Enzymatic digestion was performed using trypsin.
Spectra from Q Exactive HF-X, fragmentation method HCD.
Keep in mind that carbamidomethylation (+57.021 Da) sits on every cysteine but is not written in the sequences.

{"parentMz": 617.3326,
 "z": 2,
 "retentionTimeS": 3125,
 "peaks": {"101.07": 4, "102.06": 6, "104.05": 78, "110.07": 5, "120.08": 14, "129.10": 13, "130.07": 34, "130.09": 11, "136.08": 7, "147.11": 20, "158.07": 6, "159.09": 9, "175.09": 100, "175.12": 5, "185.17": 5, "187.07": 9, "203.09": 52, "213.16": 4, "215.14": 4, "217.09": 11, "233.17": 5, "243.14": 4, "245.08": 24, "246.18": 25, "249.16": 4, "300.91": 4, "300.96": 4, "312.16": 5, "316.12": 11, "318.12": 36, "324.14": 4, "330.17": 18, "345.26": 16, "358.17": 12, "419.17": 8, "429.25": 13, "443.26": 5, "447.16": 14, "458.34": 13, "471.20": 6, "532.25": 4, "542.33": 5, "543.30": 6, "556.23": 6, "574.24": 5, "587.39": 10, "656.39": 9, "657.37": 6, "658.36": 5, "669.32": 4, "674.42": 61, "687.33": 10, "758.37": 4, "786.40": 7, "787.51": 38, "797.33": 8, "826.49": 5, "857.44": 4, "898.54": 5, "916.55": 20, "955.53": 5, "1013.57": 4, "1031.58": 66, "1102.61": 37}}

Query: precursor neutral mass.
1232.651 Da. Working: subtract the proton mass 1.00728 from the m/z, then multiply by 2.

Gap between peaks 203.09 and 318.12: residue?
The gap is 115.03, which matches aspartate (D), residue mass 115.03.

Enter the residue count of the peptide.
Peptide length = 11 residues.

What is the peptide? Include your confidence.
MADELSELVVK (99%)

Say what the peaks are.
102.06 imm(E)
104.05 imm(M)
129.10 y1-H2O
130.09 y1-NH3
147.11 y1
175.09 a2
185.17 internal-LV-CO
187.07 internal-AD
203.09 b2
213.16 internal-LV
215.14 internal-EL-CO
217.09 internal-SE
243.14 internal-EL
245.08 internal-DE
246.18 y2
312.16 internal-ELS-H2O
316.12 internal-ADE
318.12 b3
330.17 internal-ELS
345.26 y3
358.17 internal-DEL
419.17 a4
443.26 internal-LSEL
447.16 b4
458.34 y4
543.30 y10-NH3²⁺
587.39 y5
674.42 y6
787.51 y7
898.54 y8-H2O
916.55 y8
1013.57 y9-H2O
1031.58 y9
1102.61 y10

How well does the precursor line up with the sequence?
theoretical_mz=617.3234; error=+14.9 ppm.

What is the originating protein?
ASCH domain-containing protein (BTBSAS_40109, A0A1D2KMH0, Brochothrix thermosphacta), residues 35 to 45.

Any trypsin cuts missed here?
There are none.